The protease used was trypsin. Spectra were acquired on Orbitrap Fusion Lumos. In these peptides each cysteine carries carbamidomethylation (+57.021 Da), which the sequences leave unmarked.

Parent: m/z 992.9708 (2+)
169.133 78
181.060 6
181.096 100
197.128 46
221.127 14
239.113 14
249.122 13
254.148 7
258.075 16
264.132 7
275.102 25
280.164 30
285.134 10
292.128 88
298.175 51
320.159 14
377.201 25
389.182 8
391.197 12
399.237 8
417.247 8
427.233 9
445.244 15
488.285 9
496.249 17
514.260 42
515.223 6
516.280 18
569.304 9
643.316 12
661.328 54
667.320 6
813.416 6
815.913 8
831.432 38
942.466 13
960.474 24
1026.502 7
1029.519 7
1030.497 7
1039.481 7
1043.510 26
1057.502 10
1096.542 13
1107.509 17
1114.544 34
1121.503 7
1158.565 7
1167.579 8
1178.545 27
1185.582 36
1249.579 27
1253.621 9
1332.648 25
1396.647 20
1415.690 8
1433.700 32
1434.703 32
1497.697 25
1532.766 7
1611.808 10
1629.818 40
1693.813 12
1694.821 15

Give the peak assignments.
377.201 = y3 +TEK, 514.260 = y4 +H, 661.328 = y5 +F, 831.432 = y7 +GI, 960.474 = y8 +E, 1107.509 = y9 +M(+15.99), 1178.545 = y10 +A, 1249.579 = y11 +A, 1396.647 = y12 +F, 1497.697 = y13 +T, 1693.813 = y15 +PV, 292.128 = b2 +YQ, 389.182 = b3 +P, 496.249 = y4-H2O, 643.316 = y5-H2O, 813.416 = y7-H2O, 942.466 = y8-H2O, 1043.510 = y9-CH4SO, 1114.544 = y10-CH4SO, 1185.582 = y11-CH4SO, 1332.648 = y12-CH4SO, 1433.700 = y13-CH4SO, 1532.766 = y14-CH4SO, 1629.818 = y15-CH4SO, 275.102 = b2-NH3, 264.132 = a2, 280.164 = int. PVT-H2O, 298.175 = int. PVT, 320.159 = int. TFA, 391.197 = int. TFAA, 445.244 = int. PVTF, 515.223 = int. FHTE, 516.280 = int. PVTFA, 1434.703 = y13-CH4SO isotope, 1694.821 = y15 isotope

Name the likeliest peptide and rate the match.
YQPVTFAAM(+15.99)EGIFHTEK (prob. 99%)

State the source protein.
Cytochrome bd ubiquinol oxidase, subunit I (Fjoh_4879, A5FA90), residues 261 to 277.

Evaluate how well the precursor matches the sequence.
We calculate m/z 992.9773, so the error is -6.5 ppm.

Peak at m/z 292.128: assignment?
Peak m/z 292.128 -> b2: the first 2 residues (YQ), charge 1+.

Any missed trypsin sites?
No site was missed.